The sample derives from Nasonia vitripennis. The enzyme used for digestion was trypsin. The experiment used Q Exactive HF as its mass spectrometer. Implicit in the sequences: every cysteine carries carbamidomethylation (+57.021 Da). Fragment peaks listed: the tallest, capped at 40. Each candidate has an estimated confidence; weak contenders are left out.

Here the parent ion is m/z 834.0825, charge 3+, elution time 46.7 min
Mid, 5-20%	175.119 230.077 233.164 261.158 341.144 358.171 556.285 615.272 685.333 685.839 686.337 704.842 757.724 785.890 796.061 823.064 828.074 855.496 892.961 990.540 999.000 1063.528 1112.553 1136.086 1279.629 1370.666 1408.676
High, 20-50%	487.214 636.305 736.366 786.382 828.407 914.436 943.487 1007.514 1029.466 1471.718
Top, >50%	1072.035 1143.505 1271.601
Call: NDKEQTLTVTVKNDQTEYFAR
Probability correct: 99%
PTMs: none
Chemical formula: C107H170N30O39
Theoretical neutral mass: 2499.2241 Da
Explained intensity: 89%
Bond coverage: 17 of 20
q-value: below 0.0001
Organism: Nasonia vitripennis
Residues the ladder does not order: L7-T8, Y18-A20
Matched peaks:
| m/z | ion |
|---|---|
| 175.119 | y1 |
| 230.077 | b2 |
| 341.144 | b3-NH3 |
| 358.171 | b3 |
| 487.214 | b4 |
| 556.285 | y4 |
| 615.272 | b5 |
| 636.305 | y10^2+ |
| 685.333 | y5 |
| 685.839 | y11^2+ |
| 686.337 | y11^2+ 13C |
| 736.366 | y12^2+ |
| 757.724 | y19^3+ |
| 785.890 | y13^2+ |
| 786.382 | y6 |
| 796.061 | y20^3+ |
| 828.074 | p-H2O^3+ |
| 828.407 | p-NH3^3+ |
| 892.961 | y15^2+ |
| 914.436 | y7 |
| 943.487 | y16^2+ |
| 999.000 | y17-NH3^2+ |
| 1007.514 | y17^2+ |
| 1029.466 | y8 |
| 1063.528 | y18-NH3^2+ |
| 1072.035 | y18^2+ |
| 1112.553 | b10-H2O |
| 1136.086 | y19^2+ |
| 1143.505 | y9 |
| 1271.601 | y10 |
| 1370.666 | y11 |
| 1471.718 | y12 |